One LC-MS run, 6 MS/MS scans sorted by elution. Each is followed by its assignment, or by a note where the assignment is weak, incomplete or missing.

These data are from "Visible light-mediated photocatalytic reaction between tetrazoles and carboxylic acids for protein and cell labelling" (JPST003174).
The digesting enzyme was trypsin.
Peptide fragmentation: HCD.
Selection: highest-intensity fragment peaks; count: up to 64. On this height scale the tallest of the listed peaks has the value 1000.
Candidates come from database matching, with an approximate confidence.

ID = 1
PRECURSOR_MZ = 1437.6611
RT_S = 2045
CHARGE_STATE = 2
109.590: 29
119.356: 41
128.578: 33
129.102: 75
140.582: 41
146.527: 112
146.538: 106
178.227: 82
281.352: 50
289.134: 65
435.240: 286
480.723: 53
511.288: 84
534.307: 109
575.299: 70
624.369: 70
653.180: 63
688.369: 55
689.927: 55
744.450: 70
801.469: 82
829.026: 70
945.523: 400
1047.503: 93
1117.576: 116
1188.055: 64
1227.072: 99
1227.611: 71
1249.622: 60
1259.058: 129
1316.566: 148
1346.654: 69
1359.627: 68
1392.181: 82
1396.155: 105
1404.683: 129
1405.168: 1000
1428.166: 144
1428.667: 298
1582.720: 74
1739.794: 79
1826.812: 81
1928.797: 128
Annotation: 435.240 (y3); 534.307 (y4); 744.450 (y6); 801.469 (y7); 945.523 (y9); 1117.576 (y11); 1582.720 (y15); 688.369 (b6); 1047.503 (b10); 129.102 (y1-18); 511.288 (b5-64); 1359.627 (b14-18); 1428.166 (p-17^2); 1428.667 (p-17^2 iso1)
Suggested sequence: IKDAM[Oxidation]IC[Carbamidomethyl]AGASGVSSC[Carbamidomethyl]MGDSGGPLVC[Carbamidomethyl]KK picked at isotope +2
Probability: 90%
Share of listed intensity explained: 38%
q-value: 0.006
Order not shown by the fragments: I1-I6, C7-A10, S11-V13, S14-M17, G18-D19, S20-G21, P23-L24, C26-K28

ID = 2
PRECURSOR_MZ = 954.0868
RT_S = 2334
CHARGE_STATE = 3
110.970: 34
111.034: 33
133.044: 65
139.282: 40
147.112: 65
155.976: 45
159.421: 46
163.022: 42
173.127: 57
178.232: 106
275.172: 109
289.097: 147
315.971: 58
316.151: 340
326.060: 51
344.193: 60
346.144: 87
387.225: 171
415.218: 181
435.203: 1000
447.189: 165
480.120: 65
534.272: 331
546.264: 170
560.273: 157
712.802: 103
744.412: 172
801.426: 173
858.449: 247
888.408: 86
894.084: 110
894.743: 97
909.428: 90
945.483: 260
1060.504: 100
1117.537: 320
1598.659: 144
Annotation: 147.112 (y1); 275.172 (y2); 435.203 (y3); 534.272 (y4); 744.412 (y6); 801.426 (y7); 858.449 (y8); 945.483 (y9); 1060.504 (y10); 1117.537 (y11); 712.802 (y13^2); 1598.659 (y15); 316.151 (b3); 415.218 (b4); 546.264 (b5); 173.127 (a2); 387.225 (a4); 289.097 (internal C[Carbamidomethyl]Q); 346.144 (internal DVM); 447.189 (internal TDVM); 480.120 (internal C[Carbamidomethyl]M[Oxidation]GD); 133.044 (imm C(cam))
Suggested sequence: VTDVMIC[Carbamidomethyl]AGASGVSSC[Carbamidomethyl]M[Oxidation]GDSGGPLVC[Carbamidomethyl]QK picked at isotope +1
Probability: 99%
Share of listed intensity explained: 81%
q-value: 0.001
Order not shown by the fragments: V1-D3, I6-V13, C16-M17, P23-L24

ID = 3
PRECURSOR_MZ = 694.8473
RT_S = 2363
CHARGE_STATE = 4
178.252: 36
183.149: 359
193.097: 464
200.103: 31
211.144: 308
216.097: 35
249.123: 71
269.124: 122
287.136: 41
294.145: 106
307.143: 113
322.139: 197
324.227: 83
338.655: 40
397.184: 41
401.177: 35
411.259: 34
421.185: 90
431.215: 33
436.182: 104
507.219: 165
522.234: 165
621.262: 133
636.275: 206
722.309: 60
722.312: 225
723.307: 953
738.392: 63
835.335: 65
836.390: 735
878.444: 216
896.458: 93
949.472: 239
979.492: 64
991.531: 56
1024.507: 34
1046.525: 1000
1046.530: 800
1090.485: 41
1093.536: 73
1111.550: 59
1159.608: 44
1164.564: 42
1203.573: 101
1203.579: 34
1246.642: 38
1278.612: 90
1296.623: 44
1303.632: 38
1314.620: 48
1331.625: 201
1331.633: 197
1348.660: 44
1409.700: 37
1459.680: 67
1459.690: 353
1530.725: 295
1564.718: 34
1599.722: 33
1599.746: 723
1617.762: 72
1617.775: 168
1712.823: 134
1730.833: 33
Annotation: 307.143 (y2); 421.185 (y3); 522.234 (y4); 636.275 (y5); 723.307 (y6); 836.390 (y7); 949.472 (y8); 1046.530 (y9); 1159.608 (y10); 1246.642 (y11); 322.139 (b2); 436.182 (b3); 507.219 (b4); 621.262 (b5); 722.309 (b6); 1090.485 (b9); 1203.573 (b10); 1331.633 (b11); 1459.690 (b12); 1530.725 (b13); 1617.762 (b14); 1730.833 (b15); 1599.746 (b14-18); 1712.823 (b15-18); 193.097 (a1); 294.145 (a2); 1303.632 (a11); 183.149 (internal LP-28); 200.103 (internal QA); 211.144 (internal LP); 216.097 (internal TN); 269.124 (internal TNA-18); 287.136 (internal TNA); 324.227 (internal LPL); 401.177 (internal TNAN); 411.259 (internal SLPL); 738.392 (internal PDRLQQ)
Suggested sequence: [Carbamidomethyl]-YTNANTPDRLQQASLPLLSNTNC[Carbamidomethyl]K
Probability: 75%

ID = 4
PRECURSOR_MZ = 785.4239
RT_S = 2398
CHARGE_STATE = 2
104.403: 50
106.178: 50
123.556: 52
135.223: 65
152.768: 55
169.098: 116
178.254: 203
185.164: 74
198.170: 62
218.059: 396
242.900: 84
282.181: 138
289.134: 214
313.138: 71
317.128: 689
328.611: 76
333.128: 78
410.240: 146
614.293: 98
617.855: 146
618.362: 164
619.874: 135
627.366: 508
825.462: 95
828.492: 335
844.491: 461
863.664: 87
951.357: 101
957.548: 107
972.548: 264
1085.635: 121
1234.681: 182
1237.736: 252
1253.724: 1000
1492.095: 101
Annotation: 844.491 (y8); 972.548 (y9); 1085.635 (y10); 1253.724 (y12); 627.366 (y12^2); 218.059 (b2); 317.128 (b3); 618.362 (y12-18^2); 289.134 (a3); 169.098 (internal PA); 282.181 (internal PAI); 410.240 (internal PAIQ)
Suggested sequence: C[Carbamidomethyl]GVPAIQP[Oxidation]VLSGLSR
Probability: 35%

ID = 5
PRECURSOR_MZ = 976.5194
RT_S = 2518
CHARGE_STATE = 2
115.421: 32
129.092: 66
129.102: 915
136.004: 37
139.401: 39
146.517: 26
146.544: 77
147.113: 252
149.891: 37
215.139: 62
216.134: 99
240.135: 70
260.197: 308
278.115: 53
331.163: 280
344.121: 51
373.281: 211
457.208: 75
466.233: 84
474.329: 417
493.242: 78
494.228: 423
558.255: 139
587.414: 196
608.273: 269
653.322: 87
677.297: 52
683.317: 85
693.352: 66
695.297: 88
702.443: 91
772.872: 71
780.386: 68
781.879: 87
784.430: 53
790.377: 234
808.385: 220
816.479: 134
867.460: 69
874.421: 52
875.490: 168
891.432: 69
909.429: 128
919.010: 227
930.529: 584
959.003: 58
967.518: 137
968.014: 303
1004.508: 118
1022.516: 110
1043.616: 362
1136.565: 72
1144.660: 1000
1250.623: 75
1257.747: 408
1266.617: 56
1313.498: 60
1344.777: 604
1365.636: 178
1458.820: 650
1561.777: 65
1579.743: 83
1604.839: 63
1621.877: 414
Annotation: 147.113 (y1); 260.197 (y2); 373.281 (y3); 474.329 (y4); 587.414 (y5); 702.443 (y6); 816.479 (y7); 930.529 (y8); 1043.616 (y9); 1144.660 (y10); 1257.747 (y11); 1344.777 (y12); 1458.820 (y13); 1621.877 (y14); 875.490 (y15^2); 919.010 (y16^2); 331.163 (b3); 494.228 (b4); 608.273 (b5); 695.297 (b6); 808.385 (b7); 909.429 (b8); 1022.516 (b9); 1136.565 (b10); 1250.623 (b11); 1365.636 (b12); 683.317 (b12^2); 1579.743 (b14); 790.377 (b14^2); 129.102 (y1-18); 1604.839 (y14-17); 677.297 (b6-18); 891.432 (b8-18); 1004.508 (b9-18); 1561.777 (b14-18); 781.879 (b14-17^2); 466.233 (a4); 780.386 (a7); 967.518 (p-18^2); 968.014 (p-17^2); 215.139 (internal LT); 216.134 (internal SK); 278.115 (internal YN); 344.121 (internal NND); 457.208 (internal INND); 493.242 (internal SKYN)
Suggested sequence: N[Deamidated]SKYNSLTINNDITLLK
Probability: 99%
Share of listed intensity explained: 91%
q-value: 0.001
Order not shown by the fragments: none

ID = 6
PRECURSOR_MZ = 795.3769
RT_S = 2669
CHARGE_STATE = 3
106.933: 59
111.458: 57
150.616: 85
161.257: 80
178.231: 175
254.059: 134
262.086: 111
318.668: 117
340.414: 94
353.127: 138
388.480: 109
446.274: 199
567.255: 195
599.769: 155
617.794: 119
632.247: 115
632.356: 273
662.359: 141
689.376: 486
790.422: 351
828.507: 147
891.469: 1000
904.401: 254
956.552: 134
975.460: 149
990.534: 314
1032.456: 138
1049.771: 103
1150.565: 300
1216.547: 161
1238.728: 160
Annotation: 446.274 (y4); 632.356 (y5); 689.376 (y6); 790.422 (y7); 891.469 (y8); 990.534 (y9); 1150.565 (y10); 904.401 (b9); 975.460 (b10); 1032.456 (b11); 617.794 (y11-17^2); 1216.547 (b13-18); 262.086 (internal TC[Carbamidomethyl])
Suggested sequence: LPSASDDFAAGTTC[Carbamidomethyl]VTTGWGLTR
Probability: 90%
Share of listed intensity explained: 64%
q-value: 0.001
Order not shown by the fragments: L1-A9, G20-R23